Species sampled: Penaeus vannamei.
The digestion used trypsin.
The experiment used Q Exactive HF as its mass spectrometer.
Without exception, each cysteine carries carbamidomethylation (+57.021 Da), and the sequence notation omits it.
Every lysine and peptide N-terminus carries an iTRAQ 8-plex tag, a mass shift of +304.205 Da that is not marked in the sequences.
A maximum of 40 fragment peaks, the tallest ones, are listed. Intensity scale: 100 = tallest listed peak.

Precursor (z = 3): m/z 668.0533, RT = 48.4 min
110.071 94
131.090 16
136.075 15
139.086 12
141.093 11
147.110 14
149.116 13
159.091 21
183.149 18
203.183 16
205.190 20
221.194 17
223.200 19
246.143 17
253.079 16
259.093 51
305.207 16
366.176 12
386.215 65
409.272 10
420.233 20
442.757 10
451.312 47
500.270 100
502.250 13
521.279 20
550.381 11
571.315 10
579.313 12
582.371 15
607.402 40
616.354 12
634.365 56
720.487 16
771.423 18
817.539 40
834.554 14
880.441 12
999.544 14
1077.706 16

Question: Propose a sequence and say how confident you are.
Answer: {"DTIHIDWPLGVK": "secure, 99%"}

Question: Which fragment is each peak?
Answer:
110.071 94 imm. H
131.090 16 ?
136.075 15 ?
139.086 12 ?
141.093 11 ?
147.110 14 ?
149.116 13 ?
159.091 21 imm. W
183.149 18 ?
203.183 16 ?
205.190 20 ?
221.194 17 ?
223.200 19 ?
246.143 17 ?
253.079 16 ?
259.093 51 ?
305.207 16 ?
366.176 12 HID internal
386.215 65 b4++
409.272 10 y5++
420.233 20 b1
442.757 10 b5++
451.312 47 y1
500.270 100 b6++
502.250 13 ?
521.279 20 b2
550.381 11 y2
571.315 10 ?
579.313 12 ?
582.371 15 ?
607.402 40 y3
616.354 12 b3-H2O
634.365 56 b3
720.487 16 y4
771.423 18 b4
817.539 40 y5
834.554 14 ?
880.441 12 ?
999.544 14 ?
1077.706 16 ?

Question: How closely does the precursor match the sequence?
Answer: The theoretical m/z is 668.0576, which gives an error of -6.4 ppm.

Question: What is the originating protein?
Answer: chitin synthase (C7M84_016262, A0A423SNI8), residues 1235 to 1246.